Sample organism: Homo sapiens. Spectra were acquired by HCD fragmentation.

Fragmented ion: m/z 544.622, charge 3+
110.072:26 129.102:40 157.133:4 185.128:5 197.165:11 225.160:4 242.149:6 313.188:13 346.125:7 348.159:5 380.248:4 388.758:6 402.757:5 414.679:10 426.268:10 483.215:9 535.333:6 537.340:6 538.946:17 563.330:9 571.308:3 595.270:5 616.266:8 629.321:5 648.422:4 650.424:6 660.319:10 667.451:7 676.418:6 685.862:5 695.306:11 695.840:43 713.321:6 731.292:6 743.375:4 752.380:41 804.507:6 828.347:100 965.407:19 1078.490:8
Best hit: KLALQLHPDRNPDD (confidence 99%)
Elemental formula: C70H114N22O23 | Calculated monoisotopic mass: 1630.8427 Da | Observed mass: 1630.844 Da | Stretches of unproven order: L4-Q5, R10-N11, P12-D14
Assignments:
110.072 Imm-H
157.133 int. LA-CO
185.128 int. LA
225.160 b2-NH3
242.149 int. LQ
313.188 int. ALQ
346.125 y3
402.757 b7^2+
414.679 y7^2+
426.268 int. LALQ
537.340 b5-NH3
538.946 prec-NH3^3+
595.270 y10-NH3^2+
616.266 y5
650.424 b6-NH3
660.319 y11^2+
667.451 b6
695.306 int. PDRNPD
695.840 y12^2+
731.292 y6
743.375 y13-H2O^2+
752.380 y13^2+
804.507 b7
828.347 y7
965.407 y8
1078.490 y9